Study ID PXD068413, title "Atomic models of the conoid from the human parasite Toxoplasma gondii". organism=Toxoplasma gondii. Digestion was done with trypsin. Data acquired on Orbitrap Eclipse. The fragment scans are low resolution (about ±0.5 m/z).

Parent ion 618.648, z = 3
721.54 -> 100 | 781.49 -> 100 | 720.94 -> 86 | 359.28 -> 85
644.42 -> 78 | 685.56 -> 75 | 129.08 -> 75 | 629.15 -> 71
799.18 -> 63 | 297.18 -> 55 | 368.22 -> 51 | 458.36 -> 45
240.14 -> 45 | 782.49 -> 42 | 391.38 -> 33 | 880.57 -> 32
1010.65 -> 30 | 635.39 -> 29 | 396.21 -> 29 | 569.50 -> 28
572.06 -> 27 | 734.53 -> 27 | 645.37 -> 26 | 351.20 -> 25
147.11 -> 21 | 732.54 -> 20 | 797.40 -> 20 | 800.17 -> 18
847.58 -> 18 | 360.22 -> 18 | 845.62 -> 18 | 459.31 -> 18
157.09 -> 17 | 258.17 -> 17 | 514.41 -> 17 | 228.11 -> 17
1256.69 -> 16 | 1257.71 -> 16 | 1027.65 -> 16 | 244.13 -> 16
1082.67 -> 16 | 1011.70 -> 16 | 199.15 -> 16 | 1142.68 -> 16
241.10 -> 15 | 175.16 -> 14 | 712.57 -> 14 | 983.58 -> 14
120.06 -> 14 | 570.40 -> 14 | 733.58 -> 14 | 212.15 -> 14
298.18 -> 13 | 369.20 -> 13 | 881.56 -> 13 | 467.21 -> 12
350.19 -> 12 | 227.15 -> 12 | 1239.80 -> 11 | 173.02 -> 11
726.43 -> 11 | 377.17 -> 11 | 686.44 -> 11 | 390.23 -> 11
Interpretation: EQGVALNDFVHWVPSR
Confidence: very strong
Other possibilities: n/a
Chemical formula: C84H124N24O24
Monoisotopic mass: 1852.9220 Da
Explained intensity: 58%
Precursor neutral mass: 1852.922 Da
Residues whose order the peaks leave open: E1-Q2, G3-V4, P14-S15
Ions assigned: 120.06 imm(F); 175.16 y1; 240.14 b2-H2O; 258.17 b2; 297.18 b3-H2O; 359.28 y3; 360.22 y3 13C; 391.38 y6++; 396.21 b4-H2O; 458.36 y4; 459.31 y4 13C; 467.21 b5-H2O; 514.41 y8++ or y13+++; 572.06 y9++; 629.15 y10++; 644.42 y5; 645.37 y5 13C; 685.56 y11++; 720.94 y12++; 781.49 y6; 782.49 y6 13C; 799.18 y14++; 880.57 y7; 881.56 y7 13C; 1027.65 y8; 1142.68 y9; 1256.69 y10; 1257.71 y10 13C